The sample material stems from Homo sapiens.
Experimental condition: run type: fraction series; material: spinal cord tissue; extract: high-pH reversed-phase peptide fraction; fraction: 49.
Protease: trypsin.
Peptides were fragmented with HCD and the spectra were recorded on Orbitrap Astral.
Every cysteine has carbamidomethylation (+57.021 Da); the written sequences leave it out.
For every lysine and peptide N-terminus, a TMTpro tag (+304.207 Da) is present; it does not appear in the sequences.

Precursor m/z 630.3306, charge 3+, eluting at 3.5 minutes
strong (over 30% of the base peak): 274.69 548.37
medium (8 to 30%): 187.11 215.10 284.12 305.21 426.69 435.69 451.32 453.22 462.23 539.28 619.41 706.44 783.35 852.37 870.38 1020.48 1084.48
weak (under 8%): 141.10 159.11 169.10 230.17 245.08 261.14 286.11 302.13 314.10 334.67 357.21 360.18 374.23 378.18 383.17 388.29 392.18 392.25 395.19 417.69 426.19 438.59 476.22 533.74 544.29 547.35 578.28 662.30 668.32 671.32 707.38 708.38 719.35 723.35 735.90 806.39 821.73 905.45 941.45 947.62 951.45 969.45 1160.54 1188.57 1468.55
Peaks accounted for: y1 +K at 451.32, y2 +P at 548.37, y2++ at 274.69, y3 +A at 619.41, y4 +S at 706.44, b1 +S at 392.25, b2 +M[+15.9949] at 539.28, b3 +E at 668.32, b4 +D at 783.35, b5 +S at 870.38, b6 +V at 969.45, b7 +D at 1084.48, b4-CH4SO at 719.35, b5-H2O at 852.37, b6-CH4SO at 905.45, b6-H2O at 951.45, b7-CH4SO at 1020.48, a6 at 941.45, internal AP-CO at 141.10, internal SV-CO at 159.11, internal AP at 169.10, internal SV at 187.11, internal VD at 215.10, internal ED at 245.08, internal DSV-H2O at 284.12, internal DSV at 302.13, intact tag at 305.21
Top hit: SM[+15.9949]EDSVDVSAPK
How sure: confident, 99%
Modifications: oxidation on M2; Chemical formula: C67[13C]14H135N15[15N]4O29S; Precursor error: -2.4 ppm; Intensity explained: 68%; Cleavages seen: 11 of 11; Source protein: Protein AHNAK2 (AHNAK2, Q8IVF2); Location: 851-862; Measured neutral mass: 1887.970 Da